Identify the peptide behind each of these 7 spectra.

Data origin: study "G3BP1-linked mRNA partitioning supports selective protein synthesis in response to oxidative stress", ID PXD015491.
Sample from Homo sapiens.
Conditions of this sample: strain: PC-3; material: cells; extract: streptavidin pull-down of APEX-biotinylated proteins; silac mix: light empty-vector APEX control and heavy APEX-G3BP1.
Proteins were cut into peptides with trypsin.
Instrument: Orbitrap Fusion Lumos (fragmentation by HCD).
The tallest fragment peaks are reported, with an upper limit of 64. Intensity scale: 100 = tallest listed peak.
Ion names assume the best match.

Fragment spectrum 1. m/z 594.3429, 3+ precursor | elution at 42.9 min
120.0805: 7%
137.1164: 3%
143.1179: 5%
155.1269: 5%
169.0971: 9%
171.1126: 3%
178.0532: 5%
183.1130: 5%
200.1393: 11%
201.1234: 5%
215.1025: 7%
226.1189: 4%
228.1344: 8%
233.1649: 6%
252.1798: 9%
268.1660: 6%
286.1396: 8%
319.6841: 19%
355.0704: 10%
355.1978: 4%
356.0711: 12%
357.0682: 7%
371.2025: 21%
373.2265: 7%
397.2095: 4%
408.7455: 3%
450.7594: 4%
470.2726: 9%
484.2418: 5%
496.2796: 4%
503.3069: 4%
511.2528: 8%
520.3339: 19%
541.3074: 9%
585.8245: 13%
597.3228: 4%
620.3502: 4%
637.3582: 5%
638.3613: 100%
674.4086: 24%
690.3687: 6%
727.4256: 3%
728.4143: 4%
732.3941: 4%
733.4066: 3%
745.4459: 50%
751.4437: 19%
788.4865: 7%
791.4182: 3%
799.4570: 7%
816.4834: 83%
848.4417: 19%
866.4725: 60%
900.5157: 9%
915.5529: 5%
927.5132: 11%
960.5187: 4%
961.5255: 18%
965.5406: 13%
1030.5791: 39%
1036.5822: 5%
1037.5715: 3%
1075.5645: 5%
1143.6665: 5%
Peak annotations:
y1-H2O: 137.1164
int(AV-CO): 143.1179
y1: 155.1269
int(PA): 169.0971
int(AV): 171.1126
int(NL-CO): 200.1393
int(VD): 215.1025
int(PGA): 226.1189
int(NL): 228.1344
int(LPG): 268.1660
int(AVD): 286.1396
y6++: 319.6841
int(PAVS): 355.1978
y3: 371.2025
b8++: 373.2265
int(DLPA): 397.2095
b9++: 408.7455
y4: 470.2726
int(PAVSE): 484.2418
b5-NH3: 503.3069
int(PGAAVD): 511.2528
b5: 520.3339
y5: 541.3074
y6-H2O: 620.3502
y6: 638.3613
b7: 674.4086
b8-NH3: 728.4143
b8: 745.4459
y7: 751.4437
a9: 788.4865
b9-NH3: 799.4570
b9: 816.4834
y8: 866.4725
b10: 915.5529
y9: 965.5406
b11: 1030.5791
y10: 1036.5822
b12: 1143.6665
Proposed sequence: K[+8.0142]GVNLPGAAVDLPAVSEK[+8.0142] [firm]
Modifications: a heavy SILAC label on K1 and a heavy SILAC label on K18 | Chemical formula: C66[13C]12H133N17[15N]4O25 | Error: +0.2 ppm | Matched intensity: 76% | Bonds covered: 11 of 17

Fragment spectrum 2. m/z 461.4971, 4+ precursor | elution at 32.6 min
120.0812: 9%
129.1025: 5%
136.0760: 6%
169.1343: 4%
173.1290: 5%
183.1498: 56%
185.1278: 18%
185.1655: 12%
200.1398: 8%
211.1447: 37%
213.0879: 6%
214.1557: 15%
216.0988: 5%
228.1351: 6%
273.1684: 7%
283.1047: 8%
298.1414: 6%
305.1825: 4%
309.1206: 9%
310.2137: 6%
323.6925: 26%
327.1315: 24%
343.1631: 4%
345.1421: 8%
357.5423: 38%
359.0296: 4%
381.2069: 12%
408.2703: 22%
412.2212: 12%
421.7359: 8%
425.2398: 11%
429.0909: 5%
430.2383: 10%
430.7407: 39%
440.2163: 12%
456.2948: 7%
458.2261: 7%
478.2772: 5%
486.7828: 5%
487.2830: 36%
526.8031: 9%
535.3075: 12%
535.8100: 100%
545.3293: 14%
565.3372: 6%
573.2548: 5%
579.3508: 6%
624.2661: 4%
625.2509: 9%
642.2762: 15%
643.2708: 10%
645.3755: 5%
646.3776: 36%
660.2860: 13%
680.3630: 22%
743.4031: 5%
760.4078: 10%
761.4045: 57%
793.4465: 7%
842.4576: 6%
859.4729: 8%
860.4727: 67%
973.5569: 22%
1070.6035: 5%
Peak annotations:
int(LP-CO): 183.1498
y1: 185.1278
int(NL-CO): 200.1398
int(LP): 211.1447
b2-H2O: 213.0879
int(TN): 216.0988
int(NL): 228.1351
y4++: 273.1684
int(PLV): 310.2137
y5++: 323.6925
b3-H2O: 327.1315
int(NLD): 343.1631
b3: 345.1421
y9+++: 357.5423
y6++: 381.2069
y3: 408.2703
y7-H2O++: 421.7359
int(PLVD): 425.2398
y7++: 430.7407
b4-H2O: 440.2163
b4: 458.2261
y8-H2O++: 478.2772
y8++: 487.2830
y9-H2O++: 526.8031
y9++: 535.8100
y4: 545.3293
b5: 573.2548
b6-H2O: 642.2762
y5: 646.3776
b6: 660.2860
y6: 761.4045
y7-H2O: 842.4576
y7: 860.4727
y8: 973.5569
y9: 1070.6035
Proposed sequence: ETNLDSLPLVDTHSK[+8.0142]R[+10.0083] [firm]
Modifications: a heavy SILAC label on K15 and a heavy SILAC label on R16 | Chemical formula: C65[13C]12H129N17[15N]6O28 | Error: -0.5 ppm | Matched intensity: 77% | Bonds covered: 12 of 15

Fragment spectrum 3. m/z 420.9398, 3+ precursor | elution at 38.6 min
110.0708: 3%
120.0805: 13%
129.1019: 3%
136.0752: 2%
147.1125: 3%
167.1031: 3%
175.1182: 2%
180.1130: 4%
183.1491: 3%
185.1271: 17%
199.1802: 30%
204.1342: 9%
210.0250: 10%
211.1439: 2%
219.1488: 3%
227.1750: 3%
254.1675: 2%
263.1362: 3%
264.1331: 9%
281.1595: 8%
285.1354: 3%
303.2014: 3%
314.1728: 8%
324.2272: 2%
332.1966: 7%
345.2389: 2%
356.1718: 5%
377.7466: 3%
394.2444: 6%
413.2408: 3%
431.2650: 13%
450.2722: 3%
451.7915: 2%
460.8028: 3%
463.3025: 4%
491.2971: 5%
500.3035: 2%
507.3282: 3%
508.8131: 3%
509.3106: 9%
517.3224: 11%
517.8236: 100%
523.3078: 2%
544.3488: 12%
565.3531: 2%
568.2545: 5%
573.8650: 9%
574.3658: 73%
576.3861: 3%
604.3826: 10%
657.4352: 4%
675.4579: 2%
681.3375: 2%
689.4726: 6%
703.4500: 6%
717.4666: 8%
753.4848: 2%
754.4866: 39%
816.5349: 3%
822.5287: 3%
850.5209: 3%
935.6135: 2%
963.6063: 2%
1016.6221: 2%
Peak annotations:
immonium F: 120.0805
int(PI-CO): 183.1491
y1: 185.1271
a2: 199.1802
int(PI): 211.1439
b2: 227.1750
b4++: 254.1675
int(NR[+10.0083]): 281.1595
int(PII): 324.2272
y2: 332.1966
y6++: 377.7466
int(INR[+10.0083]): 394.2444
y3: 431.2650
y7++: 460.8028
int(INR[+10.0083]P): 491.2971
b4: 507.3282
y8-NH3++: 509.3106
y8++: 517.8236
y4: 544.3488
y9++: 574.3658
a5: 576.3861
b5: 604.3826
y5: 657.4352
a6: 689.4726
b6: 717.4666
y6: 754.4866
Proposed sequence: LINR[+10.0083]PIIVFR[+10.0083] [firm]
Modifications: a heavy SILAC label on R4 and a heavy SILAC label on R10 | Chemical formula: C47[13C]12H101N9[15N]8O12 | Error: -0.4 ppm | Matched intensity: 72% | Bonds covered: 9 of 9

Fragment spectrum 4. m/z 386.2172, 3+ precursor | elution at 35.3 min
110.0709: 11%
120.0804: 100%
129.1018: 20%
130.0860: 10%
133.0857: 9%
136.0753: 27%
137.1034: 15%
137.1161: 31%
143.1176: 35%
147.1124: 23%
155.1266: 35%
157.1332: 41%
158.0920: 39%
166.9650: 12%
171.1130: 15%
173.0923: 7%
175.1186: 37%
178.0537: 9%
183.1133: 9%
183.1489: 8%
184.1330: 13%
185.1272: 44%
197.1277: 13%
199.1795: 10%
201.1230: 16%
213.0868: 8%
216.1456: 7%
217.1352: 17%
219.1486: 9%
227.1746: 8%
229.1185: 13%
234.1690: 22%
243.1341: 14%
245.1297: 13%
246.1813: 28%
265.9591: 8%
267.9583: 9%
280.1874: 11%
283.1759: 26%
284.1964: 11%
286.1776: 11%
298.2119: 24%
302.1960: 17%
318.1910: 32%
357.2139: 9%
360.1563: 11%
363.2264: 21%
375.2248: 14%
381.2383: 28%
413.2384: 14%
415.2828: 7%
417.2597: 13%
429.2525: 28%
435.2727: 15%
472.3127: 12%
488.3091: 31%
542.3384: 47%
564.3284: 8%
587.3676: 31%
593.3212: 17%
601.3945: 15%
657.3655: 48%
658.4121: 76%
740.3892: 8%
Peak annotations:
immonium F: 120.0804
immonium Y: 136.0753
y1-H2O: 137.1161
y1: 155.1266
b2: 234.1690
y2: 318.1910
int(FPD): 360.1563
b3-H2O: 363.2264
b3: 381.2383
y3: 417.2597
y4: 564.3284
b5: 593.3212
b6: 740.3892
Proposed sequence: K[+8.0142]PFPDFVYK[+8.0142] [firm]
Modifications: a heavy SILAC label on K1 and a heavy SILAC label on K9 | Chemical formula: C46[13C]12H81N7[15N]4O13 | Error: -0.1 ppm | Matched intensity: 27% | Bonds covered: 6 of 8

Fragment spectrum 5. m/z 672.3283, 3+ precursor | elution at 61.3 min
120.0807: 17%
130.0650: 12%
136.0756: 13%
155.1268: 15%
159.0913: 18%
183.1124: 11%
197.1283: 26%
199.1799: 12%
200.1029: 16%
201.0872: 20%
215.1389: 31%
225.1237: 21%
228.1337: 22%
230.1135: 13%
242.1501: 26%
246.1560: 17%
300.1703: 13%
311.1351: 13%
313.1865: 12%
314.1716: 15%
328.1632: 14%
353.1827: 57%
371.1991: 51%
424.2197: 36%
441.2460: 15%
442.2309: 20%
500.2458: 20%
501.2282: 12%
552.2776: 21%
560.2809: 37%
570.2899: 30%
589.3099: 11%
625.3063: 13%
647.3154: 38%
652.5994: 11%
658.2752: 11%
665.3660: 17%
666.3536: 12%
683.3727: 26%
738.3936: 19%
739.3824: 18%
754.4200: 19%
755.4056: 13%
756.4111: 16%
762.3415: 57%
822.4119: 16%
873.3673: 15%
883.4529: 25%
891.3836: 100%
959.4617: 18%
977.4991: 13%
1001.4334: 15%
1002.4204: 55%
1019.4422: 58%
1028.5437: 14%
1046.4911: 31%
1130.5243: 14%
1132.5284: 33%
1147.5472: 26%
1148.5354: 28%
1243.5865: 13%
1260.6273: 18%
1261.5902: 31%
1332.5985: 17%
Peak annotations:
immonium F: 120.0807
y1: 155.1268
int(QA): 200.1029
int(AE): 201.0872
a2: 215.1389
b2-H2O: 225.1237
int(LQ): 242.1501
int(LQA): 313.1865
int(IAE): 314.1716
int(QAQ): 328.1632
b3-H2O: 353.1827
b4-H2O: 424.2197
int(LQAQ): 441.2460
b4: 442.2309
y4: 500.2458
b5-H2O: 552.2776
b5: 570.2899
y5: 647.3154
b6-H2O: 665.3660
b6-NH3: 666.3536
b6: 683.3727
y6: 762.3415
y7-H2O: 873.3673
b8: 883.4529
y7: 891.3836
y8-H2O: 1001.4334
y8-NH3: 1002.4204
y8: 1019.4422
y9: 1132.5284
y11: 1332.5985
Proposed sequence: ELQAQIAELQEDFESEK[+8.0142] [firm]
Modifications: a heavy SILAC label on K17 | Chemical formula: C80[13C]6H135N19[15N]2O34 | Error: +0.4 ppm | Matched intensity: 58% | Bonds covered: 10 of 16

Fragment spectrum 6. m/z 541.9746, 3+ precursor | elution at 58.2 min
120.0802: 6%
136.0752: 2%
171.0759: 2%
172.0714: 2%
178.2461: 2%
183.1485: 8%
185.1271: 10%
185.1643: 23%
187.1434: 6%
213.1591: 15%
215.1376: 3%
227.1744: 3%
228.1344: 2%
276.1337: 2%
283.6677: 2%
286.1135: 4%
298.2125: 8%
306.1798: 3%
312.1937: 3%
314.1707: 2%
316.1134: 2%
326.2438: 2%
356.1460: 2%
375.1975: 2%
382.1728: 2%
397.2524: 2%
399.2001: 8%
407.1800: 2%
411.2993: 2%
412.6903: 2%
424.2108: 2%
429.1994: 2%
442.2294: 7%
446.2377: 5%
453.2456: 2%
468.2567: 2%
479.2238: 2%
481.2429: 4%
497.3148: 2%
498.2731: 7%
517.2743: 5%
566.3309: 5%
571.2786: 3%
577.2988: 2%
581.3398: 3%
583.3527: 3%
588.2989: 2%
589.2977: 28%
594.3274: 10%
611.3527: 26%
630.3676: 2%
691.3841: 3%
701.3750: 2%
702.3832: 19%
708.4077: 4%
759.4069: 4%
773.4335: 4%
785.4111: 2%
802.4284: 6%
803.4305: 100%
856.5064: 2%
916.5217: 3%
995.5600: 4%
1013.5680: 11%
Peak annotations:
immonium F: 120.0802
int(NG): 172.0714
y1: 185.1271
a2: 185.1643
int(IT-CO): 187.1434
b2: 213.1591
int(IT): 215.1376
int(IN): 228.1344
int(FQ): 276.1337
int(NGN): 286.1135
int(PIT): 312.1937
y2: 314.1707
b3: 326.2438
int(INGN): 399.2001
y3: 442.2294
b5: 497.3148
y4: 589.2977
b6-NH3: 594.3274
b6: 611.3527
b7-NH3: 691.3841
y5: 702.3832
b7: 708.4077
y6: 803.4305
y7: 916.5217
y8-H2O: 995.5600
y8: 1013.5680
Proposed sequence: LVINGNPITIFQER[+10.0083] [firm]
Modifications: a heavy SILAC label on R14 | Chemical formula: C67[13C]6H120N16[15N]4O21 | Error: +0.0 ppm | Matched intensity: 72% | Bonds covered: 11 of 13

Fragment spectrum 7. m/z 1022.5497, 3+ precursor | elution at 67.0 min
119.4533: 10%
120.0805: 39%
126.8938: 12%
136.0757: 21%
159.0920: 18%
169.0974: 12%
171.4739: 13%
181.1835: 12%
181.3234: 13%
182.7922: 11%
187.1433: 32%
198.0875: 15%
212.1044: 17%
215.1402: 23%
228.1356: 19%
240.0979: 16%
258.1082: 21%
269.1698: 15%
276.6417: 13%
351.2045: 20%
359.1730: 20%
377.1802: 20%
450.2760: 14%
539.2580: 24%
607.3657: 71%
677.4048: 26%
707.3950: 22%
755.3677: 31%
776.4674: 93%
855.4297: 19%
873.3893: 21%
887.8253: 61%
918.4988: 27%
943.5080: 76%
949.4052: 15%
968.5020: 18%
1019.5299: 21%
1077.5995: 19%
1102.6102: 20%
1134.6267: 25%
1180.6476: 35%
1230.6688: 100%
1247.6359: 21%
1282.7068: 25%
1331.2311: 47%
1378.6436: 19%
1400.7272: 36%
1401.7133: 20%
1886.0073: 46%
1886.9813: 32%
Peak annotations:
immonium F: 120.0805
int(NI): 228.1356
b3-H2O: 240.0979
b3: 258.1082
y2: 269.1698
int(PPGV): 351.2045
int(PGFG): 359.1730
y5: 607.3657
y14-NH3++: 707.3950
b8: 755.3677
y8: 918.4988
y19++: 943.5080
y10: 1102.6102
b12: 1180.6476
y12: 1230.6688
y26++: 1282.7068
y27++: 1331.2311
y19: 1886.0073
Proposed sequence: EAGFPPGVVNIVPGFGPTVGAAISSHPQINK[+8.0142] [good]
Modifications: a heavy SILAC label on K31 | Chemical formula: C134[13C]6H217N35[15N]2O40 | Error: +1.5 ppm | Matched intensity: 47% | Bonds covered: 10 of 30